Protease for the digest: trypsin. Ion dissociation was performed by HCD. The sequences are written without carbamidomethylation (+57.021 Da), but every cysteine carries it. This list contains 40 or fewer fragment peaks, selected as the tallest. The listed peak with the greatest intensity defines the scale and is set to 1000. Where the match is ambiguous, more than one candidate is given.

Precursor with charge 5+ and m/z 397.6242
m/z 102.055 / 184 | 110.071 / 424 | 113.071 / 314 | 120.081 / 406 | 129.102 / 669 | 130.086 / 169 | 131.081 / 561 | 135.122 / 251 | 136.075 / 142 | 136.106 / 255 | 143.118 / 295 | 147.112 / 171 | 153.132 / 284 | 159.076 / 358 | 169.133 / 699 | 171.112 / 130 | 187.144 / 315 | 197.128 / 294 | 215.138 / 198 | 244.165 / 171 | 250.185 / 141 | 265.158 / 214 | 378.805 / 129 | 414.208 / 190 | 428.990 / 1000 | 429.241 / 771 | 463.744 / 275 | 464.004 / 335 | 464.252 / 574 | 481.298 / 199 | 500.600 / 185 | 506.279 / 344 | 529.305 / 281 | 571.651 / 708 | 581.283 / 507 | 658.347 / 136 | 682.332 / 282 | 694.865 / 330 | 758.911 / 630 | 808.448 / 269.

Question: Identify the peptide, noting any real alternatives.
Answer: IGTPVKVRFQEAEERPK, 99%

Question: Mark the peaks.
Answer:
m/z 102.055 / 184 [immonium E] | 110.071 / 424 [?] | 113.071 / 314 [?] | 120.081 / 406 [immonium F] | 129.102 / 669 [y(1)-H2O] | 130.086 / 169 [y(1)-NH3] | 131.081 / 561 [?] | 135.122 / 251 [?] | 136.075 / 142 [?] | 136.106 / 255 [?] | 143.118 / 295 [a(2)] | 147.112 / 171 [y(1)] | 153.132 / 284 [?] | 159.076 / 358 [?] | 169.133 / 699 [?] | 171.112 / 130 [b(2)] | 187.144 / 315 [?] | 197.128 / 294 [?] | 215.138 / 198 [?] | 244.165 / 171 [y(2)] | 250.185 / 141 [?] | 265.158 / 214 [y(4)++] | 378.805 / 129 [?] | 414.208 / 190 [?] | 428.990 / 1000 [?] | 429.241 / 771 [?] | 463.744 / 275 [?] | 464.004 / 335 [?] | 464.252 / 574 [?] | 481.298 / 199 [?] | 500.600 / 185 [?] | 506.279 / 344 [y(12)+++] | 529.305 / 281 [y(4)] | 571.651 / 708 [y(14)+++] | 581.283 / 507 [?] | 658.347 / 136 [y(5)] | 682.332 / 282 [?] | 694.865 / 330 [y(11)++] | 758.911 / 630 [y(12)++] | 808.448 / 269 [y(13)++].

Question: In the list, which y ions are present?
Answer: y1, y2, y4, y5, y11, y12, y13 and y14.